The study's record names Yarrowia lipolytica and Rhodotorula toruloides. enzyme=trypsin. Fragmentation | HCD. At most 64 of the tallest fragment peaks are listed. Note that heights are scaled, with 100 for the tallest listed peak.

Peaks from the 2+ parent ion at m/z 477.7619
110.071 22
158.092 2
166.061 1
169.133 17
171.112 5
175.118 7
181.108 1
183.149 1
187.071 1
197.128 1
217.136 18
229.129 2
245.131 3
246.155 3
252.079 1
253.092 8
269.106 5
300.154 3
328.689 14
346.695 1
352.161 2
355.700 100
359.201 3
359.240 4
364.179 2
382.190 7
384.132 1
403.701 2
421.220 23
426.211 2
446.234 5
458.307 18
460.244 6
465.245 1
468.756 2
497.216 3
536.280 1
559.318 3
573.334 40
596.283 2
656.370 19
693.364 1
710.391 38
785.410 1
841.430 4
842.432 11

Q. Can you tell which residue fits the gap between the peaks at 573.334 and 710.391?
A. Observed difference: 137.057. Matching residue: histidine (H). Residue mass: 137.059.

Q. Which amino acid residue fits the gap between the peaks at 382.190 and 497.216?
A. Delta = 115.026; match: aspartate (D) (residue mass 115.027).

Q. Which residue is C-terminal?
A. Arginine (R).

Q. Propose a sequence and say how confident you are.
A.
1. LMHDVLAR [0.99]

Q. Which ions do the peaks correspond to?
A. 110.071: H immonium, 158.092: y1-NH3, 175.118: y1, 217.136: a2, 229.129: y2-NH3, 245.131: b2, 246.155: y2, 253.092: HD internal, 269.106: MH internal, 346.695: y6-H2O++, 352.161: HDV internal, 355.700: y6++, 359.240: y3, 364.179: b3-H2O, 382.190: b3, 384.132: MHD internal, 421.220: y7++, 458.307: y4, 465.245: HDVL internal, 468.756: prec-H2O++, 497.216: b4, 573.334: y5, 596.283: b5, 693.364: y6-NH3, 710.391: y6, 841.430: y7

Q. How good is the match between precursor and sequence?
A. Taking 477.7631 as the calculated m/z, the error equals -2.5 ppm.